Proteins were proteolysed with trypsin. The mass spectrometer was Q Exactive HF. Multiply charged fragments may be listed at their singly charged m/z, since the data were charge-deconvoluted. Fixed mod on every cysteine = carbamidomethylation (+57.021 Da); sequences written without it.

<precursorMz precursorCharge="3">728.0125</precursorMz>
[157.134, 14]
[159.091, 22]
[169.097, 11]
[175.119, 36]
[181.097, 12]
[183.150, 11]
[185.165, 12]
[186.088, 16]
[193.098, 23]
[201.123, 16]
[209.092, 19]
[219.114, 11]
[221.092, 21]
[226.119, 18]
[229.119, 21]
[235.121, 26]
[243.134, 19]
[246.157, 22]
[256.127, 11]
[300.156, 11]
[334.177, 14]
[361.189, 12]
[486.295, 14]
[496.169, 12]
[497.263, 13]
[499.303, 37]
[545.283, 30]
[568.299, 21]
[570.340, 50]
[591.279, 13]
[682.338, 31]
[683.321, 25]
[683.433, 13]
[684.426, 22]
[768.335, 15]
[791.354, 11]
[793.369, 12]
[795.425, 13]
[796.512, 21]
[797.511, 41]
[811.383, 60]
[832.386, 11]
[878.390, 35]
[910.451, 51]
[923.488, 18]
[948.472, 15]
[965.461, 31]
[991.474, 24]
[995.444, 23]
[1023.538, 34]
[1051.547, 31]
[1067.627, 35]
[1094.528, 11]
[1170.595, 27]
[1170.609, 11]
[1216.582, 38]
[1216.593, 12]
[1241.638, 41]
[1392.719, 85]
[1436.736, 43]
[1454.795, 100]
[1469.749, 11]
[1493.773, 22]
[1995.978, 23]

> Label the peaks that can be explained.
175.119 (y1), 209.092 (b2-H2O), 256.127 (a3), 300.156 (internal-AEV), 496.169 (b5-H2O), 497.263 (y4), 568.299 (y5), 683.321 (y6), 793.369 (y7-H2O), 811.383 (y7), 910.451 (y8), 995.444 (b19-H2O++), 1023.538 (y9), 1170.595 (y10), 1241.638 (y11), 1469.749 (y13)

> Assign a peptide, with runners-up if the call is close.
  EPGDDQAEVAFLVQDAHQGR (0.99)

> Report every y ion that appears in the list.
y1, y4, y5, y6, y7, y8, y9, y10, y11 and y13.